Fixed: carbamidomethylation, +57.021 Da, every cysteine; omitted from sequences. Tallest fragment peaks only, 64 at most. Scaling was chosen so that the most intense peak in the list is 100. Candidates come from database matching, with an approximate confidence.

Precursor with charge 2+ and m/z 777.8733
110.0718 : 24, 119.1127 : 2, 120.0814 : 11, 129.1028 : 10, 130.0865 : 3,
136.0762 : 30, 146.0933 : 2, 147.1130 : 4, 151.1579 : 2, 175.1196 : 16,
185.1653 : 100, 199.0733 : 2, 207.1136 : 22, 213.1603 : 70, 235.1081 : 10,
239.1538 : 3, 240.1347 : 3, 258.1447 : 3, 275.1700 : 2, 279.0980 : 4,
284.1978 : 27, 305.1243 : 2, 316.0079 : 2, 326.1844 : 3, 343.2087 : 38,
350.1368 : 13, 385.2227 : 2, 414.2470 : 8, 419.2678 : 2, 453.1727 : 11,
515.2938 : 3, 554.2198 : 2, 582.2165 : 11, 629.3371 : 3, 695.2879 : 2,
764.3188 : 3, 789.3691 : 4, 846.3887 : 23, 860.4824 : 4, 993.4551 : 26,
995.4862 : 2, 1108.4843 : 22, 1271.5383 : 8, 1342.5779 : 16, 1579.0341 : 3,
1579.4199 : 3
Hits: {"LVAYDFGCNTAPAR": 0.99}
Modified residues: only the fixed ones
Calculated monoisotopic mass: 1553.7297 Da
Mass error: +1.5 ppm
Bond coverage: 11 of 13
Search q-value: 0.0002
From protein: Uncharacterized protein (SMACR_08289, A0A8S8ZPF2)
Position in protein: 233-246
Organism: Sordaria macrospora
Precursor neutral mass: 1553.732 Da
Residues whose order the peaks leave open: L1-V2, P12-A13
Assigned peaks:
y1 175.1196
y3 343.2087
y4 414.2470
y5 515.2938
y6 629.3371
y7 789.3691
y8 846.3887
y9 993.4551
y10 1108.4843
y11 1271.5383
y12 1342.5779
b2 213.1603
b3 284.1978
y3-NH3 326.1844
a2 185.1653
int AY-CO 207.1136
int AY 235.1081
int APA 240.1347
int YD 279.0980
int AYD 350.1368
immonium F 120.0814
immonium Y 136.0762

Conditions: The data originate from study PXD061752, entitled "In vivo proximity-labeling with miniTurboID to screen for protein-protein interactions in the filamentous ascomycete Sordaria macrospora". The biological material was derived from Sordaria macrospora. Conditions of this sample: material: mycelium, biotin affinity-enriched proteins; medium: Biomalt maize medium. Peptides were generated by digestion with trypsin. Instrument for these spectra: Q Exactive HF. Fragment peaks have been charge-reduced to 1+ wherever their charge could be determined.